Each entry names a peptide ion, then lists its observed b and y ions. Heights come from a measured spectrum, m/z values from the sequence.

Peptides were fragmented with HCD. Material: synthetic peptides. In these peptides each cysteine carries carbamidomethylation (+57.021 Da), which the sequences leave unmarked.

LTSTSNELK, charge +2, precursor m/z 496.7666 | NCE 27
• 147.113 | 5 y1
• 215.139 | 39 b2
• 260.197 | 6 y2
• 389.239 | 2 y3
• 389.701 | 2 y7^2
• 440.225 | 5 y8^2
• 503.282 | 3 y4
• 590.314 | 13 y5
• 691.362 | 15 y6
• 778.394 | 100 y7
• 879.442 | 36 y8

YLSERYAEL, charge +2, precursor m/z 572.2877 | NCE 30
• 132.102 | 7 y1
• 261.145 | 1 y2
• 277.155 | 13 b2
• 364.187 | 1 b3
• 506.740 | 1 b8^2
• 649.330 | 3 b5
• 651.346 | 3 y5
• 780.389 | 6 y6
• 812.394 | 2 b6
• 867.421 | 100 y7
• 883.431 | 10 b7
• 980.505 | 15 y8
• 1012.473 | 12 b8

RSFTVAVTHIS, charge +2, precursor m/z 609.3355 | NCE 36
• 106.050 | 1 y1
• 110.071 | 100 Imm-H
• 219.134 | 3 y2
• 331.685 | 8 b6^2
• 356.193 | 8 y3
• 381.219 | 3 b7^2
• 431.743 | 9 b8^2
• 457.241 | 3 y4
• 492.257 | 2 b4
• 500.272 | 19 b9^2
• 556.814 | 2 b10^2
• 591.325 | 12 b5
• 662.362 | 26 b6
• 761.430 | 31 b7
• 862.478 | 92 b8
• 999.537 | 12 b9